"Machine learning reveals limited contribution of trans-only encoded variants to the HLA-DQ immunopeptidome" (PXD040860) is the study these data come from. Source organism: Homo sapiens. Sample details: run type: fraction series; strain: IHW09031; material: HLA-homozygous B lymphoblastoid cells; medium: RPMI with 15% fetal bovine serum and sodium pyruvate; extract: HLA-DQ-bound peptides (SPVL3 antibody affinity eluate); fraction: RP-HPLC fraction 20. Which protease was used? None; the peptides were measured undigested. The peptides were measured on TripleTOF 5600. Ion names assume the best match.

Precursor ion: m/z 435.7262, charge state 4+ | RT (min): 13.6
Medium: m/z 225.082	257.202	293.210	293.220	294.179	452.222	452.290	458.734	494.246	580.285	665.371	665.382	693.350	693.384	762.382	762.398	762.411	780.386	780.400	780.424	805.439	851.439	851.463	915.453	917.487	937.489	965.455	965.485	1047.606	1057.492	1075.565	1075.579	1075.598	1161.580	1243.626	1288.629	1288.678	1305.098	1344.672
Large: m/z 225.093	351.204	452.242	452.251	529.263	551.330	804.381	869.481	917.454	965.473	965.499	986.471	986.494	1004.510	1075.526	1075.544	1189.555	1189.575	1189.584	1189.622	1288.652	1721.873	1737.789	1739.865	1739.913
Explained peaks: y2 294.179, y3 351.204, y4 452.251, y5 551.330, y6 665.371, b2 225.093, b6 804.381, b7 917.454, b8 1004.510, b9 1075.526, b10 1189.575, b11 1288.652, y8-H2O 805.439, b8-H2O 986.494, b8-NH3^2 494.246, b9-H2O 1057.492, b9-H2O^2 529.263, a10 1161.580, int PRYY 580.285, int PRYYIS 780.400
Hits: {"SHPRYYISANVTGFK": "very strong, 99%"}
Modified residues: none
Precursor mass error: -2.0 ppm
Explained intensity: 38%
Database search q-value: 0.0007
Protein: Ceramide glucosyltransferase (UGCG, Q16739)
Order not fixed by the main ion series: S1-H2, P3-Y6, F14-K15